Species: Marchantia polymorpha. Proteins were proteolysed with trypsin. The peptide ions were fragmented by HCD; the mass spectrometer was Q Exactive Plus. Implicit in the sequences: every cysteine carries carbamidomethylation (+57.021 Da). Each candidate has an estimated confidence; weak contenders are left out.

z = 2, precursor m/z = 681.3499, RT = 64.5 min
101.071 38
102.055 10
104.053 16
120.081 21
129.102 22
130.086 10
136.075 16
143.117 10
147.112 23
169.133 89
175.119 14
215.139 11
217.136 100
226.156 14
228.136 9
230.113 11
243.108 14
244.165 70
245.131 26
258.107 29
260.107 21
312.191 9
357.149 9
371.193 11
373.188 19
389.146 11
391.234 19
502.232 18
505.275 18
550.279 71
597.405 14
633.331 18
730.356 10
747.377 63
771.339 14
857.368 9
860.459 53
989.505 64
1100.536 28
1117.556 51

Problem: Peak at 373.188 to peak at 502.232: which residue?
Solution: The observed gap, 129.044, agrees with the residue mass of glutamate (E), 129.043.

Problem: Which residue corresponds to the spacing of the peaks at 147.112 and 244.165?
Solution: A residue mass of 97.053, that of proline (P), matches the observed gap of 97.053.

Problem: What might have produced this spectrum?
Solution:
  LMQEINQNFPK | 0.99

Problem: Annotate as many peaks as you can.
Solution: a2 (217.136), y9-18(2+) (550.279), y2 (244.165), y8 (989.505), y6 (747.377), y7 (860.459), y9 (1117.556), immonium Q (101.071), int QE (258.107), b2 (245.131), y1 (147.112), y1-18 (129.102), int MQ (260.107), immonium F (120.081), b3 (373.188), y3 (391.234), b4 (502.232), y5 (633.331), y4 (505.275), immonium M (104.053), y2-18 (226.156), int NQ (243.108), int MQE (389.146), int QE-28 (230.113), int QEI (371.193), y1-17 (130.086), y6-17 (730.356), immonium E (102.055), int NQN (357.149), int IN (228.136)

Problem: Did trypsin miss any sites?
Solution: No site was missed.

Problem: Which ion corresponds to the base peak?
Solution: m/z 217.136 represents a2, namely the first 2 residues (LM), charge 1+, minus CO.